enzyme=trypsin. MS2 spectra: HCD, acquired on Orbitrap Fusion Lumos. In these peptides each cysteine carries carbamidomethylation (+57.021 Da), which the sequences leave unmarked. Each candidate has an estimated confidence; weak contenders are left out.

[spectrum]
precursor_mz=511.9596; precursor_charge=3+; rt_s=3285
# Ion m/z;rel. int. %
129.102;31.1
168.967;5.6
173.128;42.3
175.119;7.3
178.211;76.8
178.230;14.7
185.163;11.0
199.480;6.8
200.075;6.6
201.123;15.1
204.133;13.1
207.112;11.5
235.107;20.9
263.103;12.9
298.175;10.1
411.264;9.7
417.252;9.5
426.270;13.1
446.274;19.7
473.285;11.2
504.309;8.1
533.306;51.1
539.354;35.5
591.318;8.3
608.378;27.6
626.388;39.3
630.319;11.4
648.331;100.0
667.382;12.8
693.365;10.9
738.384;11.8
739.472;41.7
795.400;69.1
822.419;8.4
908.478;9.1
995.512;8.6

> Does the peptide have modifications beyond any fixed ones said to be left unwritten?
Yes, it carries a diglycine remnant of ubiquitin on K11.

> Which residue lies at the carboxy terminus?
Lysine, K.

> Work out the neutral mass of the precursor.
1532.857 Da, from (m/z − 1.00728) × 3.

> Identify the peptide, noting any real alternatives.
TVKPLSLFDSK[GG]GK, probability 99%

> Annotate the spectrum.
129.102 is y1-18, 173.128 is a2, 201.123 is b2, 204.133 is y2, 235.107 is FD-28 internal, 263.103 is FD internal, 298.175 is PLS internal, 426.270 is b4, 446.274 is y3, 533.306 is y4, 539.354 is b5, 608.378 is b6-18, 626.388 is b6, 630.319 is y5-18, 648.331 is y5, 667.382 is y11^2, 739.472 is b7, 795.400 is y6, 908.478 is y7, 995.512 is y8